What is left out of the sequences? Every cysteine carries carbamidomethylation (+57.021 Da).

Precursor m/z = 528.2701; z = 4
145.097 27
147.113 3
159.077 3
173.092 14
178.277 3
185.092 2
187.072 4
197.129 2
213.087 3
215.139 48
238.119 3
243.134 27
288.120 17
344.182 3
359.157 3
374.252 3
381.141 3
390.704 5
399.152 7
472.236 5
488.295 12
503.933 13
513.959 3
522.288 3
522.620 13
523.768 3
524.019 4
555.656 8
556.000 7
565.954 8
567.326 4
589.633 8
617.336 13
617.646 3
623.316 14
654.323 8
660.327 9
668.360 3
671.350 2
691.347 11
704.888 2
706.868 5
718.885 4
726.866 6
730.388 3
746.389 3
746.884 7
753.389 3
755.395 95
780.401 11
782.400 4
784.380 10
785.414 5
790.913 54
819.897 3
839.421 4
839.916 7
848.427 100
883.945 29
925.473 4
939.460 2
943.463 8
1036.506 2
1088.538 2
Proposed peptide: LETADAPARLEYYENARK (very strong)
Molecular formula: C92H144N26O31
Explained intensity: 81%
Species: Homo sapiens
Neutral mass: 2109.051 Da
Residues whose order the peaks leave open: L1-E2, L10-E11, A16-R17
Ion assignments: y1 = 147.11, y3 = 374.25, y4 = 488.30, y5 = 617.34, y6 = 780.40, y6 2+ = 390.70, y7 = 943.46, y7 2+ = 472.24, y10 2+ = 671.35, y11 2+ = 706.87, y12 2+ = 755.40, y12 3+ = 503.93, y13 2+ = 790.91, y14 2+ = 848.43, y14 3+ = 565.95, y15 2+ = 883.95, y15 3+ = 589.63, y16 3+ = 623.32, b2 = 243.13, b3 = 344.18, b9 = 925.47, y12-H2O 2+ = 746.39, y12-NH3 2+ = 746.88, y13-NH3 2+ = 782.40, y14-H2O 2+ = 839.42, y14-NH3 2+ = 839.92, a2 = 215.14, precursor-H2O 4+ = 523.77, precursor-NH3 4+ = 524.02, internal TA-CO = 145.10, internal AD-CO = 159.08, internal TA = 173.09, internal AD = 187.07, internal TAD = 288.12, internal TADA = 359.16, internal PARLE = 567.33, internal PARLEY = 730.39

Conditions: The study's record names Homo sapiens and Mus musculus. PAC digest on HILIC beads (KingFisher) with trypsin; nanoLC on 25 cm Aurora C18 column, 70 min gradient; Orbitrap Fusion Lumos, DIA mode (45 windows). Sample details: genotype: JMJD5 wild type. The proteins had been digested by trypsin. For these measurements the instrument was Orbitrap Fusion Lumos and fragmentation was done by HCD.